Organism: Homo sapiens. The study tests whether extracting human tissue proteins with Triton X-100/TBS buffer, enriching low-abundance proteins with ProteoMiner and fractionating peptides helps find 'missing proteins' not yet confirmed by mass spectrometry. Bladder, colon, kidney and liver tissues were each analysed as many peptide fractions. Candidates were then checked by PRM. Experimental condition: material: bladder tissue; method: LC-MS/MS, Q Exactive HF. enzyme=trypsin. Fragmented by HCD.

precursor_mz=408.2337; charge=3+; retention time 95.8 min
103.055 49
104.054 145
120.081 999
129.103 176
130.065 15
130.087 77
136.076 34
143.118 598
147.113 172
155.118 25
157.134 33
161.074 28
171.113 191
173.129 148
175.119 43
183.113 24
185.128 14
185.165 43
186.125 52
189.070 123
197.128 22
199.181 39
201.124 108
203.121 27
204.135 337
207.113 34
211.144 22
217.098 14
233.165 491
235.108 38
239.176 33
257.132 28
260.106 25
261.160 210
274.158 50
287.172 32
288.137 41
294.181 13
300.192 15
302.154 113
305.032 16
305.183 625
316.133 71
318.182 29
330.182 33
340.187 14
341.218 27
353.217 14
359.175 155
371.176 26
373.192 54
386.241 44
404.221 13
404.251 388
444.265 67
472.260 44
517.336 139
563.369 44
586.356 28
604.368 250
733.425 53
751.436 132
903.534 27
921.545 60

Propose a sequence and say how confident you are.
AVMGIFSLVTGK (confident)

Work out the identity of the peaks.
147.113,y1
204.135,y2
305.183,y3
404.251,y4
517.336,y5
604.368,y6
751.436,y7
921.545,y9
171.113,b2
302.154,b3
359.175,b4
472.260,b5
129.103,y1-H2O
130.087,y1-NH3
186.125,y2-H2O
287.172,y3-H2O
386.241,y4-H2O
586.356,y6-H2O
733.425,y7-H2O
903.534,y9-H2O
143.118,a2
274.158,a3
444.265,a5
161.074,int(MG-CO)
173.129,int(SL-CO)
183.113,int(SL-H2O)
189.070,int(MG)
201.124,int(SL)
207.113,int(FS-CO)
217.098,int(FS-H2O)
233.165,int(IF-CO)
235.108,int(FS)
261.160,int(IF)
288.137,int(VMG)
300.192,int(SLV)
318.182,int(GIF)
104.054,M immonium
120.081,F immonium

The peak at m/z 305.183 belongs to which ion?
The ion observed at m/z 305.183 is y3. It represents the last 3 residues (TGK), charge 1+.